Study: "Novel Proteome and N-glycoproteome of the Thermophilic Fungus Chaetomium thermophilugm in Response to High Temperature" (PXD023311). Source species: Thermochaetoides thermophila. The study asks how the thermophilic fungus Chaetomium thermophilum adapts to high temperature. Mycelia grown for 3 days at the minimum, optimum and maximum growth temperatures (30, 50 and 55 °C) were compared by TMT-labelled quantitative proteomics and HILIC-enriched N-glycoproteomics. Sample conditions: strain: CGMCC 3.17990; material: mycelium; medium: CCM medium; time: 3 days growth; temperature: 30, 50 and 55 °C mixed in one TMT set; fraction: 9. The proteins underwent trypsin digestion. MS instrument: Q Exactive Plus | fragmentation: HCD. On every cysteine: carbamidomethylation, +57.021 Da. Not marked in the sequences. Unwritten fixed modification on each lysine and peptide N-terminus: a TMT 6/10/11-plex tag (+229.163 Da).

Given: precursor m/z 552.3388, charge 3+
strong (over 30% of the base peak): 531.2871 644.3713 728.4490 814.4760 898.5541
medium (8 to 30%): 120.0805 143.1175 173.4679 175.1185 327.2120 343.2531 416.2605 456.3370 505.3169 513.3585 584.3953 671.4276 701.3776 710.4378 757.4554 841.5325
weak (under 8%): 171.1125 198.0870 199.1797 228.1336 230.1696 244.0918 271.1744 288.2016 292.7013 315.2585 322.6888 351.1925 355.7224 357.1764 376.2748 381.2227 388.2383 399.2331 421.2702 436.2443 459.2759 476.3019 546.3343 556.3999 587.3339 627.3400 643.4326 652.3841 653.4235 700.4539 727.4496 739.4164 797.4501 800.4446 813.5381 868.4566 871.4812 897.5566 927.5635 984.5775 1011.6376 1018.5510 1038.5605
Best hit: LIGASGLGILDQIR [firm]
Elemental formula: C71[13C]4H132N19[15N]O21
Calculated monoisotopic mass: 1653.9980 Da
Error: -2.1 ppm
Share of listed intensity explained: 82%
Cleavages seen: 13 of 13
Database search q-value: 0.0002
Organism: Chaetomium thermophilum
Neutral mass: 1653.995 Da
Residues the ladder does not order: none
Peak annotations: y1 = 175.12, y2 = 288.20, y3 = 416.26, y4 = 531.29, y5 = 644.37, y5^2 = 322.69, y6 = 757.46, y7 = 814.48, y8 = 927.56, y9 = 984.58, b1 = 343.25, b2 = 456.34, b3 = 513.36, b4 = 584.40, b5 = 671.43, b6 = 728.45, b7 = 841.53, b8 = 898.55, b9 = 1011.64, y2-NH3 = 271.17, y3-NH3 = 399.23, y5-NH3 = 627.34, y7-NH3 = 797.45, b6-H2O = 710.44, a1 = 315.26, a4 = 556.40, a5 = 643.43, a6 = 700.45, a7 = 813.54, p-H2O^3 = 546.33, IG-CO internal = 143.12, IG internal = 171.11, GLG internal = 228.13, DQ internal = 244.09, LDQ internal = 357.18, cleaved tag = 230.17